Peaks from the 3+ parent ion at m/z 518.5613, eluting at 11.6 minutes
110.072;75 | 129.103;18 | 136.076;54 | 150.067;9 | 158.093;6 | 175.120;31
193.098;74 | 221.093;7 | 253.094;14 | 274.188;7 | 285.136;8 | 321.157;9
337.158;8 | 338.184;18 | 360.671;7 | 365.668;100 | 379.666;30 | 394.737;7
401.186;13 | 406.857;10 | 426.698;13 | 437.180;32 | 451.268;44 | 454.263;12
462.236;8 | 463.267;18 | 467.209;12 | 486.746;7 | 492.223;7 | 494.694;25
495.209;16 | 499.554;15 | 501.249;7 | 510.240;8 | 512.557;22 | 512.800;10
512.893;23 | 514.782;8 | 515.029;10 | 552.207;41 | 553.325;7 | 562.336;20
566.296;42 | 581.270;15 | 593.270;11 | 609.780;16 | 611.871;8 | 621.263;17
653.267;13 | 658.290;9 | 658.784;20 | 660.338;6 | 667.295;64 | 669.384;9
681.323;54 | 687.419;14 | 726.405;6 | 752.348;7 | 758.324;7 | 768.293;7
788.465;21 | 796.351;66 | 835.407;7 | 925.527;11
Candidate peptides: {"GYDREHDDDLYR": 0.99}
Modifications: none | Bond coverage: 11 of 11 | Taxon: Nitratidesulfovibrio vulgaris
Peak labels:
y1	175.12
y2	338.18
y3	451.27
y4	566.30
y5	681.32
y6	796.35
y7(2+)	467.21
y9(2+)	609.78
y9(3+)	406.86
y10(2+)	667.30
y11(3+)	499.55
b2	221.09
b4	492.22
b5	621.26
b6	758.32
b6(2+)	379.67
b7(2+)	437.18
b8(2+)	494.69
b9(2+)	552.21
y1-17	158.09
y2-17	321.16
y10-18(2+)	658.29
y10-17(2+)	658.78
a2	193.10
a5	593.27
p-18(3+)	512.56
internal-HD	253.09
immonium H	110.07
immonium Y	136.08
p-18(3+)+i	512.89

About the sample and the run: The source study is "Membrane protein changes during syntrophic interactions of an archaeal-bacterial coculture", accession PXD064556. The study's record names Nitratidesulfovibrio vulgaris str. Hildenborough and Methanococcus maripaludis S2. Proteolytic enzyme: trypsin. The fragmentation method was HCD, and the measurements were made on Orbitrap Exploris 480.